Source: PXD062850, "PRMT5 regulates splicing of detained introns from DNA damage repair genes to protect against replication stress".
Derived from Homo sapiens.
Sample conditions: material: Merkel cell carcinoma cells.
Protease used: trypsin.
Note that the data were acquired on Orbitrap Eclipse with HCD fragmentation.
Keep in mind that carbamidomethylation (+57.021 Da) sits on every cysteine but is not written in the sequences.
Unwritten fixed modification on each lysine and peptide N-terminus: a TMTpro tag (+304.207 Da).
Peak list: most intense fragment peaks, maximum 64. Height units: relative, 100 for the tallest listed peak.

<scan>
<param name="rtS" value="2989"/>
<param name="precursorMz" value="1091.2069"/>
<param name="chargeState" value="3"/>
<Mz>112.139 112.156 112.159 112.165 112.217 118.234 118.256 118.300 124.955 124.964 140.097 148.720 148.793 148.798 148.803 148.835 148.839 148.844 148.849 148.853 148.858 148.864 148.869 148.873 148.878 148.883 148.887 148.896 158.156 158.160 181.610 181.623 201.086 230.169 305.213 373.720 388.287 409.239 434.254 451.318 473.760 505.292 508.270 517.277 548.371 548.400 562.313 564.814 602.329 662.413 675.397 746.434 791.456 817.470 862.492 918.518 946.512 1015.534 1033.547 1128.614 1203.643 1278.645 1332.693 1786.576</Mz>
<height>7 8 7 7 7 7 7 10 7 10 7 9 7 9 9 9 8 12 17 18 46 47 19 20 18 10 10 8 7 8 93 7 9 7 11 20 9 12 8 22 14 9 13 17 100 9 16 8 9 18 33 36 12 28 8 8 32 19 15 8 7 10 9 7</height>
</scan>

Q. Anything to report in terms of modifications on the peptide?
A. No modifications to list.

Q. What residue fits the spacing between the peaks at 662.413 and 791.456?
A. Peak-to-peak difference 129.043; matches glutamate (E), residue mass 129.043.

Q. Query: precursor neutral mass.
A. The m/z less the proton mass (1.00728), all multiplied by 3, is 3270.599 Da.

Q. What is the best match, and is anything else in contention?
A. EAGIAAESLGEMAESSGVSEEAAENPK 99%

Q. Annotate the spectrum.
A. 451.318 -> y1 +K | 548.371 -> y2 +P | 662.413 -> y3 +N | 791.456 -> y4 +E | 862.492 -> y5 +A | 1278.645 -> y9 | 434.254 -> b1 +E | 505.292 -> b2 +A | 562.313 -> b3 +G | 675.397 -> b4 +I | 746.434 -> b5 +A | 817.470 -> b6 +A | 946.512 -> b7 +E | 1033.547 -> b8 +S | 1203.643 -> b10 +LG | 1332.693 -> b11 +E | 1015.534 -> b8-18 | 1128.614 -> b9-18 | 918.518 -> a7 | 305.213 -> cleaved tag

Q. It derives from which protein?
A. Histone-lysine N-methyltransferase NSD2 (NSD2, O96028), residues 362 to 388.

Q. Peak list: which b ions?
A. b1, b2, b3, b4, b5, b6, b7, b8, b10 and b11.

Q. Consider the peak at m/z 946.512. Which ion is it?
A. Ion: b7. m/z: 946.512. Corresponds to the first 7 residues (EAGIAAE), charge 1+.

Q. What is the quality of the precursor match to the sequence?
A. The theoretical value, m/z 1091.2092, yields a relative error of -2.1 ppm.